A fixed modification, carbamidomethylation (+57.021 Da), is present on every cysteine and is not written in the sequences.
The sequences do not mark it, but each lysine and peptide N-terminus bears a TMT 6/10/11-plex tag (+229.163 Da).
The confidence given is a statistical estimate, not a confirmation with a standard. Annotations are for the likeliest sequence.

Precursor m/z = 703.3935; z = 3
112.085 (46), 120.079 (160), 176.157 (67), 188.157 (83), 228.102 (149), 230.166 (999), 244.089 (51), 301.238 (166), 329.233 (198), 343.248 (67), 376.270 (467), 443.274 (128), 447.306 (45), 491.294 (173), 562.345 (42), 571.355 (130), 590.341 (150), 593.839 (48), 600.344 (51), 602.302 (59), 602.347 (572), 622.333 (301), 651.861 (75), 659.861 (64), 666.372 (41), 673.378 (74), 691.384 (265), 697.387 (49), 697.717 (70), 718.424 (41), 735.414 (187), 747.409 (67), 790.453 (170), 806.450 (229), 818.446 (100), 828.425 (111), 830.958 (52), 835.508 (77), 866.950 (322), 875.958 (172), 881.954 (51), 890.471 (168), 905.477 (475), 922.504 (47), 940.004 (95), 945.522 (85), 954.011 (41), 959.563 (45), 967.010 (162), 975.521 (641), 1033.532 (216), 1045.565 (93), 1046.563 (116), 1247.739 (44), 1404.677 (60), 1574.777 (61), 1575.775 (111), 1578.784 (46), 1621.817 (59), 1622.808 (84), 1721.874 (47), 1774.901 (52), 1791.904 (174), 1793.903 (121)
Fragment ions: 376.27 [y1 +K]; 491.29 [y2 +D]; 622.33 [y3 +M]; 735.41 [y4 +I]; 806.45 [y5 +A]; 602.35 [y8^2 +QIR]; 659.86 [y9^2 +D]; 890.47 [y13^2]; 329.23 [b1 +V]; 443.27 [b2 +N]; 590.34 [b3 +F]; 691.38 [b4 +T]; 790.45 [b5 +V]; 905.48 [b6 +D]; 1033.53 [b7 +Q]; 651.86 [b9^2 +IR]; 866.95 [b13^2]; 945.52 [y6-NH3]; 593.84 [y8-NH3^2]; 881.95 [y13-NH3^2]; 673.38 [b4-H2O]; 301.24 [a1]; 562.35 [a3]; 697.39 [precursor-H2O^3]; 697.72 [precursor-NH3^3]; 244.09 [internal-DQ]; 112.09 [immonium R-NH3]; 120.08 [immonium F]; 230.17 [whole tag]
Sequence: VNFTVDQIRAIMDK, probability 0.99
PTMs: only the fixed ones; Chemical formula: C88[13C]8H160N22[15N]2O26S; Calculated mass: 2107.1865 Da; Mass error: -13.2 ppm; Intensity explained: 64%; Bond coverage: 12 of 13; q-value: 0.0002; Organism: Mus musculus; Neutral mass: 2107.159 Da; Residues whose order the peaks leave open: I8-R9

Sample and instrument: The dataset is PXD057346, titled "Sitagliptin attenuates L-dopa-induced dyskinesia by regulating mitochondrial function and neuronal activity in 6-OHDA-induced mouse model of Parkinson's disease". Taxon: Mus musculus. Recorded for this sample: run type: fraction series; material: striatum; mixed conditions: vehicle + L-dopa and sitagliptin + L-dopa; fraction: fraction 03. The enzyme used for digestion was trypsin. Fragment spectra were generated by HCD and measured on Orbitrap Exploris 240.